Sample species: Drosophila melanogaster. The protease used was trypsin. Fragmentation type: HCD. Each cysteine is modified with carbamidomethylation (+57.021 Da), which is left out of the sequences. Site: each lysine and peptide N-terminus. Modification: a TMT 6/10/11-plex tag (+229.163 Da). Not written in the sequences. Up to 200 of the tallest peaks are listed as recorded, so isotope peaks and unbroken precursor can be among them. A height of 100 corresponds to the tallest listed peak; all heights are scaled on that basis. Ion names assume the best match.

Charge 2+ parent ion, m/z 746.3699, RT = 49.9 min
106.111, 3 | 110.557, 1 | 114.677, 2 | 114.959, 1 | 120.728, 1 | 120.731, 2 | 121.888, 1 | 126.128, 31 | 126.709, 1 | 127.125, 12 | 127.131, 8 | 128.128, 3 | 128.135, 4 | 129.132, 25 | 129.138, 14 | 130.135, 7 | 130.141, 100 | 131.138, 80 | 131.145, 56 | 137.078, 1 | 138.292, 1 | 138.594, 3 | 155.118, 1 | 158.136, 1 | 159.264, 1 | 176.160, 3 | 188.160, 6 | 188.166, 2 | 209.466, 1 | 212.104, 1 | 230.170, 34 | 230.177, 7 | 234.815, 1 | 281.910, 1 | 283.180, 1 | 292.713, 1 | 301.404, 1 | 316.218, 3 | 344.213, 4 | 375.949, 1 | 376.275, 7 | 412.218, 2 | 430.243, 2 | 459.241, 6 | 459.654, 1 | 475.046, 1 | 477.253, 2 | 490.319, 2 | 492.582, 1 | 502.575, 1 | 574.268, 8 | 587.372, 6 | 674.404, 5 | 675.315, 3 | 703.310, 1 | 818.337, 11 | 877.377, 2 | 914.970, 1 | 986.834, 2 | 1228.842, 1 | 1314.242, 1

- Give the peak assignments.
  y1 376.28
y2 490.32
y3 587.37
y4 674.40
b1 344.21
b2 459.24
b3 574.27
b4 703.31
b5 818.34
a1 316.22
a4 675.32
tag ion 230.17
reporter ion 126.13
reporter ion 127.13
reporter ion 127.13
reporter ion 128.13
reporter ion 128.14
reporter ion 129.13
reporter ion 129.14
reporter ion 130.14
reporter ion 130.14
reporter ion 131.14
reporter ion 131.15

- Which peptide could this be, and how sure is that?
  1. NDDEDSPNK, confident

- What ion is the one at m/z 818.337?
  Ion: b5. m/z: 818.337. Corresponds to the first 5 residues (NDDED), charge 1+.

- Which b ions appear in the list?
  b1, b2, b3, b4 and b5.

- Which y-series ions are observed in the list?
  y1, y2, y3 and y4.

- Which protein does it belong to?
  Large ribosomal subunit protein eL31 (RpL31, Q9V597), residues 90 to 98.